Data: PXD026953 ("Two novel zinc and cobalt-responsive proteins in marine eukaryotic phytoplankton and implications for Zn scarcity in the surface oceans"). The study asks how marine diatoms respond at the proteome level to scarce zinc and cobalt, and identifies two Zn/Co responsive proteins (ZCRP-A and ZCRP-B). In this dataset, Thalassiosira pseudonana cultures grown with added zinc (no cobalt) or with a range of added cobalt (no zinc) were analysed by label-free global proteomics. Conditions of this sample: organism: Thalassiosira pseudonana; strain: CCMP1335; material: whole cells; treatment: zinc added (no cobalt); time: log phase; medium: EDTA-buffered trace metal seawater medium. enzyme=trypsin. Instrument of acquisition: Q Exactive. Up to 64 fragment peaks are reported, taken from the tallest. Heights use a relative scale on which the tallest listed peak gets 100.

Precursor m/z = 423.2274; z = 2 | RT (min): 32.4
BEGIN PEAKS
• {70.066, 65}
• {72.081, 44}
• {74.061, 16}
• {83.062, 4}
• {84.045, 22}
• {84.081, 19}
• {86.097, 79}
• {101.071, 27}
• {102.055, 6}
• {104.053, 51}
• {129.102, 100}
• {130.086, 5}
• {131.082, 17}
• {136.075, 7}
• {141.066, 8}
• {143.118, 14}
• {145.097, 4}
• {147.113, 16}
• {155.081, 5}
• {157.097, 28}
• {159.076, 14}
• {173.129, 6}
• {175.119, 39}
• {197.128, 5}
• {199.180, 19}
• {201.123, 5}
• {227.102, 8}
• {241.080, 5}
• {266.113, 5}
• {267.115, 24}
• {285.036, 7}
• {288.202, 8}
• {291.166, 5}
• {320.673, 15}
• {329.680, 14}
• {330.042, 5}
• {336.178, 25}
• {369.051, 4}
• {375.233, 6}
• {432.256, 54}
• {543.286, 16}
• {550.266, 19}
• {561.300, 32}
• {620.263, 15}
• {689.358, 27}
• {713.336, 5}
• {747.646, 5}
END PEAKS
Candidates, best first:
1) GVQEGSIR (99%)
Molecular formula: C34H60N12O13
Precursor error: -0.0 ppm
Protein: Ubiquitin-like domain-containing protein (THAPSDRAFT_33780, B8BZG8)
Location: 28-35
Interpreted peaks: 72.081 [imm(V)]; 84.045 [imm(E-H2O)]; 86.097 [imm(L/I)]; 101.071 [imm(Q)]; 102.055 [imm(E)]; 129.102 [a(2)]; 157.097 [b(2)]; 173.129 [int. SI-CO]; 175.119 [y(1)]; 201.123 [int. SI]; 288.202 [y(2)]; 336.178 [y(6)-H2O^2+]; 375.233 [y(3)]; 432.256 [y(4)]; 543.286 [y(5)-H2O]; 561.300 [y(5)]; 689.358 [y(6)]